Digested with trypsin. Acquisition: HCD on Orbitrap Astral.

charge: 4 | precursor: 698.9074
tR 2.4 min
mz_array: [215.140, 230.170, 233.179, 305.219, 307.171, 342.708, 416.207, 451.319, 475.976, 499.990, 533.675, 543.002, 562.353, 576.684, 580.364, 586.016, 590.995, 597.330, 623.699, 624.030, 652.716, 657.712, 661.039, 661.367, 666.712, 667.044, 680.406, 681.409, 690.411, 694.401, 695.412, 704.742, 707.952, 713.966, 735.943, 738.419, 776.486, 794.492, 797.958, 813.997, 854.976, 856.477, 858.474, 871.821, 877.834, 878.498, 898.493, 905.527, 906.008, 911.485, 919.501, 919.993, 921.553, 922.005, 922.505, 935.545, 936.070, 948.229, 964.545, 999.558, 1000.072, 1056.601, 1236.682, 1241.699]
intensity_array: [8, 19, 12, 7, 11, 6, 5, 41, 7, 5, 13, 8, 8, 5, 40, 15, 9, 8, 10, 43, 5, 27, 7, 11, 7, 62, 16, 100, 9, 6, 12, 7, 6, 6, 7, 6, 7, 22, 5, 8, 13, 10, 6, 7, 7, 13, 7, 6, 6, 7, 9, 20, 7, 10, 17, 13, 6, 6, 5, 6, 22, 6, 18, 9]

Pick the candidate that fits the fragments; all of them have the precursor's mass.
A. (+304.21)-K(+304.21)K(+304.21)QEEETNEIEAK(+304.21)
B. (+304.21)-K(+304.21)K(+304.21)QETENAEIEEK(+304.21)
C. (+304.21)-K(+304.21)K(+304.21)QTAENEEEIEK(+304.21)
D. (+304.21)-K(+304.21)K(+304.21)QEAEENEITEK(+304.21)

Option D. How many b and y ions match? 2 for A, 7 for B, 6 for C and 16 for D.

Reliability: 0.99
Annotated peaks: 681.409 y3, 667.044 b9^3+, 624.030 b8^3+, 451.319 y1, 580.364 y2, 1000.072 b9^2+, 794.492 y4, 586.016 b7^3+, 935.545 b8^2+, 690.411 K(+304.21)QE internal, 543.002 b6^3+, 813.997 b6^2+, 215.140 IT internal, 562.353 y2-H2O, 704.742 b10^3+, 776.486 y4-H2O, 713.966 b4^2+, 1056.601 b10^2+, 905.527 y5-H2O, 738.419 b11^3+, 694.401 precursor-H2O^4+, 499.990 b5^3+